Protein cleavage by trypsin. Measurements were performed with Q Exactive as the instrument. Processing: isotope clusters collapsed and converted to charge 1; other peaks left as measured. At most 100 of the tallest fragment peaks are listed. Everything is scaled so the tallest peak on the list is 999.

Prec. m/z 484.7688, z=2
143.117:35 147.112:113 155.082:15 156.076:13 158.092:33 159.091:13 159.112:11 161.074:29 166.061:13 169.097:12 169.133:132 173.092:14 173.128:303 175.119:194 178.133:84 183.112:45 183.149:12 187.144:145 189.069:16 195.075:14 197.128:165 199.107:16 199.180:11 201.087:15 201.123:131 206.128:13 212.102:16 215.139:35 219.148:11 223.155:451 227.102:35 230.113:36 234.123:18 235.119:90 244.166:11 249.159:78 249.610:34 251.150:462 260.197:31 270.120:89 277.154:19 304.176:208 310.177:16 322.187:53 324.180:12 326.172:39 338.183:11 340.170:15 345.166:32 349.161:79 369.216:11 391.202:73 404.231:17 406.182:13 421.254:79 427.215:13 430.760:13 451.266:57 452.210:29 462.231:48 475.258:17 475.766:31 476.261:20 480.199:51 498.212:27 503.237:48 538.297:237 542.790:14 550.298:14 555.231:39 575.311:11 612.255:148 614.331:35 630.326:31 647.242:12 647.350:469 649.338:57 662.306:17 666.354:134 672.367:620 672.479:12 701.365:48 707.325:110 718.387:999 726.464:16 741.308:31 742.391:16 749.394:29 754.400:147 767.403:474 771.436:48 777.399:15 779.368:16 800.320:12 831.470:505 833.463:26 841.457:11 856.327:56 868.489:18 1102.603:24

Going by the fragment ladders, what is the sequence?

Precursor at m/z 484.7688 and 2+, hence neutral mass 967.523 Da.

From the C-terminus, the y series, with water plus one proton (19.018) as its origin:
y1 175.119: +156.101 = R
y3 421.254: +246.135 = a gap consistent with F + V
y4 550.298: +129.044 = E
y6 718.387: +168.089 = a gap consistent with A + P
y7 831.470: +113.083 = L/I
From the end of the y ladder to the whole peptide (MH+): 137.06 = H

Series: b; read from: N-terminus; start: a proton (1.007):
b2 251.150: +250.143 = a gap consistent with H + L/I
b3 322.187: +71.037 = A
b(n) 647.350: +325.163 = a stretch of undetermined residues
Delta (MH+ - H2O - last b): 303.17 = a gap consistent with F + R

Joining the ladders at b 322.187 and y 550.298: 97.05 = P
Joining the ladders at b 647.350 and y 421.254: 99.07 = V
Joining the ladders at b 647.350 and y 175.119: 147.07 = F

This spectrum was matched to HLAPEVFR, which has a computed mass of 967.524 Da. Note that the steps do not separate L from I.

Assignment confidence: 99%
Marked peaks: {"158.09": "y(1)-NH3", "169.10": "int AP", "175.12": "y(1)", "199.11": "int PE-CO", "223.16": "a(2)", "227.10": "int PE", "251.15": "b(2)", "304.18": "b(3)-H2O", "322.19": "b(3)", "324.18": "b(6)++", "326.17": "int PEV", "404.23": "y(3)-NH3", "421.25": "y(3)", "475.77": "p-H2O++", "550.30": "y(4)", "630.33": "y(5)-NH3", "647.35": "b(6)", "701.37": "y(6)-NH3", "718.39": "y(6)", "831.47": "y(7)"}